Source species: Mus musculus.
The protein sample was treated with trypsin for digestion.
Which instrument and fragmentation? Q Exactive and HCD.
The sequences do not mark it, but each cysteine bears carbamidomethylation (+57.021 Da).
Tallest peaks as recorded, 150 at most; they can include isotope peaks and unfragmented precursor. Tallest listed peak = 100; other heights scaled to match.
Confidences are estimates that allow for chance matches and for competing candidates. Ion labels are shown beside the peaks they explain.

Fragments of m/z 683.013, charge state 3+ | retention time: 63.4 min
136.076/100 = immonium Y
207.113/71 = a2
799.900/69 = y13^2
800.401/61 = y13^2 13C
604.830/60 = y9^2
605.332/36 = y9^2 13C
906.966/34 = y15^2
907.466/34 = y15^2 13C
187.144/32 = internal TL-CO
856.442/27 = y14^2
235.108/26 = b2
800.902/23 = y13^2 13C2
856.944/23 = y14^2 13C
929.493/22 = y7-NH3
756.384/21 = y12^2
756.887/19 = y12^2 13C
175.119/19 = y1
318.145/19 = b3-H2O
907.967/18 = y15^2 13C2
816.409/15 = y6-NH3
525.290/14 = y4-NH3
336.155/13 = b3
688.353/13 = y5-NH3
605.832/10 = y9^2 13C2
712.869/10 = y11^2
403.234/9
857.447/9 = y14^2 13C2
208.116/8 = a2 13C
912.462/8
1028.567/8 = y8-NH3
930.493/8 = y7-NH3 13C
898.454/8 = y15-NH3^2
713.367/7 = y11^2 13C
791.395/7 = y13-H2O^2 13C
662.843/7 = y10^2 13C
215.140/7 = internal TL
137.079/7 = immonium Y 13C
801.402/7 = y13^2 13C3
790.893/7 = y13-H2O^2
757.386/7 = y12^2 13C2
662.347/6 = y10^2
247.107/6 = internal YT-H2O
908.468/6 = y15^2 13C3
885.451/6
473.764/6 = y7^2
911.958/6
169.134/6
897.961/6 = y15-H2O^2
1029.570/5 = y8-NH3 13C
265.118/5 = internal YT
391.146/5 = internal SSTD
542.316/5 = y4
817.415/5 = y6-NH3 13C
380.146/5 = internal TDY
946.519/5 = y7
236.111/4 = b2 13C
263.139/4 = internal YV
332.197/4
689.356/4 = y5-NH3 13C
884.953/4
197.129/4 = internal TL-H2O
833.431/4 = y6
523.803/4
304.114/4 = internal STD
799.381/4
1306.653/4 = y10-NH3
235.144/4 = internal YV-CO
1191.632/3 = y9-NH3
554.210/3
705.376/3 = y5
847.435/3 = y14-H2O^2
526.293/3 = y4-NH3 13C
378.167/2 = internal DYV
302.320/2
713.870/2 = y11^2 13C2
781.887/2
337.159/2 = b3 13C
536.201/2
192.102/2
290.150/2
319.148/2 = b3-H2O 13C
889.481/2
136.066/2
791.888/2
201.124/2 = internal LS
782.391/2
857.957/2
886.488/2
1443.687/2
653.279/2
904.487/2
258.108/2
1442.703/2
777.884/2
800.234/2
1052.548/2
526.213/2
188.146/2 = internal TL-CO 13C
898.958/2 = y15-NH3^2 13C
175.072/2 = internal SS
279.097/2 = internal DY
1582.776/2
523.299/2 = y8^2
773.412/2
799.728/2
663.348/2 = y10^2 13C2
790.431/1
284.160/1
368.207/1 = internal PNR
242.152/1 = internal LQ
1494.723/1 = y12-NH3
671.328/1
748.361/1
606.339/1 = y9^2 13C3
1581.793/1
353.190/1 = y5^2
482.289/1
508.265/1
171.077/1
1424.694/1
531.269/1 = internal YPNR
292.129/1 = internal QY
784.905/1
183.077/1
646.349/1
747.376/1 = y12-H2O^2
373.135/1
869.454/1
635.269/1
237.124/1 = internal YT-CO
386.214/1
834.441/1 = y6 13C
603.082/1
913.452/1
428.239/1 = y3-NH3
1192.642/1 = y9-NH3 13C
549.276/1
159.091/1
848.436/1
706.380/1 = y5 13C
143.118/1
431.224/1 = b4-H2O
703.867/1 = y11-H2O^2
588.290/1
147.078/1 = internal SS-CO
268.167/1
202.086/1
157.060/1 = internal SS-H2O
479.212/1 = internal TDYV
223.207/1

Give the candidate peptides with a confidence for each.
AYTLSSTDYVLQYPNRR [99%]

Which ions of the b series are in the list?
b2 and b3.

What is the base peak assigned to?
The ion at m/z 136.076 is immonium Y, corresponding to the immonium ion of tyrosine.